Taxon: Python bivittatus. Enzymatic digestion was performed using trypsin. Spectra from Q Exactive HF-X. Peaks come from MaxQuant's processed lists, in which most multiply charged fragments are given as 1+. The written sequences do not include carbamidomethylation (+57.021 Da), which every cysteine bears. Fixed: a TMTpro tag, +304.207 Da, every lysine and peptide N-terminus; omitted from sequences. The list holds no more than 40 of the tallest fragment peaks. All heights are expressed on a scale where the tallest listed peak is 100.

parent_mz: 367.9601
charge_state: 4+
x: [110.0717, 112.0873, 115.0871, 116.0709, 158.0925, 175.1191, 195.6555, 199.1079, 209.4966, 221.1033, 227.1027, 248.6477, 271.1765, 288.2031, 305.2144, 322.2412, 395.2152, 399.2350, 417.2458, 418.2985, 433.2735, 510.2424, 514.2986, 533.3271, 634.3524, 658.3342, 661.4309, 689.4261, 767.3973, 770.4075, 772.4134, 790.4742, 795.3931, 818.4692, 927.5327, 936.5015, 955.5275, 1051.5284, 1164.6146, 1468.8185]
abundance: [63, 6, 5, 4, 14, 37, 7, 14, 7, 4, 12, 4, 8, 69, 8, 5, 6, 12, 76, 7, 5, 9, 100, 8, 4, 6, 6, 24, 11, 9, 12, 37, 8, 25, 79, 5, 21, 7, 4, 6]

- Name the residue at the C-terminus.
  Arginine, symbol R.

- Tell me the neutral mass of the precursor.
  1467.811 Da, from (m/z − 1.00728) × 4.

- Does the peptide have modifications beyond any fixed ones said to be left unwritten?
  Nope.

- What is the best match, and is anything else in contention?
  1. IDREHPELR, probability 99%

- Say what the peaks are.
  175.12: y1 +R
288.20: y2 +L
417.25: y3 +E
514.30: y4 +P
936.50: y7 +REH
1051.53: y8 +D
418.30: b1 +I
533.33: b2 +D
689.43: b3 +R
818.47: b4 +E
955.53: b5 +H
158.09: y1-NH3
271.18: y2-NH3
399.24: y3-H2O
248.65: y4-H2O 2+
661.43: a3
790.47: a4
927.53: a5
1468.82: precursor
199.11: internal-PE-CO
227.10: internal-PE
110.07: imm H
112.09: imm R-NH3
305.21: whole tag

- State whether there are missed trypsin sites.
  Cleavage did not occur after R3; the total is 1.